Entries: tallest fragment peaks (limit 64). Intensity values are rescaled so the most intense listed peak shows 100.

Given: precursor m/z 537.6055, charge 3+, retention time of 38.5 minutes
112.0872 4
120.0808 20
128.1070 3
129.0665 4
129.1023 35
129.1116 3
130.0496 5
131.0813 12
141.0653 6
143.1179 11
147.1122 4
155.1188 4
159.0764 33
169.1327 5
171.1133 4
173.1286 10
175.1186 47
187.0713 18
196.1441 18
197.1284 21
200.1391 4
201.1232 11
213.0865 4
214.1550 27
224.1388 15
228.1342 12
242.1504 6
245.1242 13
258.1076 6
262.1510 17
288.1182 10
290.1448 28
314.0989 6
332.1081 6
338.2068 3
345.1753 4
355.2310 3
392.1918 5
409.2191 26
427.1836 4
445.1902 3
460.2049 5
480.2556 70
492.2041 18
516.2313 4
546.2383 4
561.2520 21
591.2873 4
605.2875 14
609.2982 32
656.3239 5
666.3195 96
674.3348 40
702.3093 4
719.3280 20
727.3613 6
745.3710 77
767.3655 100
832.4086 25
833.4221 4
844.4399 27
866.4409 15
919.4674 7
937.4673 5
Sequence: KTN(+0.98)DTLAVTGEAFSR
Conf.: confident, 98%
Alternative assignments: none in contention
Calculated mass: 1609.7948 Da
Share of listed intensity explained: 72%
Organism: Escherichia coli
Measured neutral mass: 1609.795 Da
Fragment annotation:
  767.3655 y7
  666.3195 y6
  745.3710 b7
  480.2556 y4
  175.1186 y1
  674.3348 b6
  159.0764 internal-TG
  609.2982 y5
  844.4399 b8
  409.2191 y3
  561.2520 b5
  120.0808 immonium F
  187.0713 internal-GE
  262.1510 y2
  866.4409 y8
  245.1242 y2-NH3
  131.0813 internal-TG-CO
  201.1232 internal-VT
  143.1179 internal-AV-CO
  173.1286 internal-VT-CO
  288.1182 internal-TGE
  919.4674 y9-H2O
  332.1081 internal-TN(+0.98)D
  727.3613 b7-H2O
  258.1076 internal-GEA
  314.0989 internal-TN(+0.98)D-H2O
  141.0653 internal-TG-H2O
  392.1918 y3-NH3
  937.4673 y9
  656.3239 b6-H2O
  460.2049 b4
  345.1753 b3
  171.1133 internal-AV
  112.0872 immonium R-NH3
  591.2873 y5-H2O
  129.1116 immonium R
  445.1902 internal-N(+0.98)DTL

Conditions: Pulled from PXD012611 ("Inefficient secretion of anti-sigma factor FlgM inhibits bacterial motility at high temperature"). organism=Escherichia coli. Experimental condition: run type: fraction series; material: cells; pool: peptides of all growth temperatures (37°C and 42°C); extract: high pH reversed-phase peptide fraction. The digestion used trypsin. Mass spectrometer used: Q Exactive.